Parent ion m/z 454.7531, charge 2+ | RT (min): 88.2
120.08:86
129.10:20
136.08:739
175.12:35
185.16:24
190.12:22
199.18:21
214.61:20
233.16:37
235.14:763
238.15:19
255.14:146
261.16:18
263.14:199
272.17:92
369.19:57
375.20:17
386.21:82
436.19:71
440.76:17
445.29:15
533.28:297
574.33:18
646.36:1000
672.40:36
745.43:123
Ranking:
- YVLFNPR [99%]
Modified residues: none; Molecular formula: C44H65N11O10; Precursor error: +0.1 ppm; Explained intensity: 93%; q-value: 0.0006; Protein: Collagen alpha-6(VI) chain (COL6A6, A0A2B4SLF6); Protein's organism: Stylophora pistillata; Order taken from the database: none
Explained peaks:
y_1 +R	175.12
y_2 +P	272.17
y_3 +N	386.21
y_4 +F	533.28
y_5 +L	646.36
y_6 +V	745.43
b_2 +YV	263.14
y_2-NH3	255.14
y_3-NH3	369.19
a_2	235.14
int(LF-CO)	233.16
int(LF)	261.16
int(LFN)	375.20
immonium F	120.08
immonium Y	136.08

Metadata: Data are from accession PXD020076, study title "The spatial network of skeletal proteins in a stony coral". The analysed material came from Stylophora pistillata. Bleached skeletal powder cross-linked with BS3 (5 or 10 mM), decalcified in 0.5 M EDTA into soluble and insoluble fractions, SDS-PAGE stacked, in-gel trypsin digestion; C18 reversed-phase LC-MS/MS on Q Exactive HF, cross-link search. Sample conditions: material: skeleton (cleaned skeletal powder); treatment: BS3 cross-linking; extract: EDTA-soluble skeletal organic matrix. Protein digestion was performed with trypsin. Tandem mass spectra were obtained on Q Exactive HF.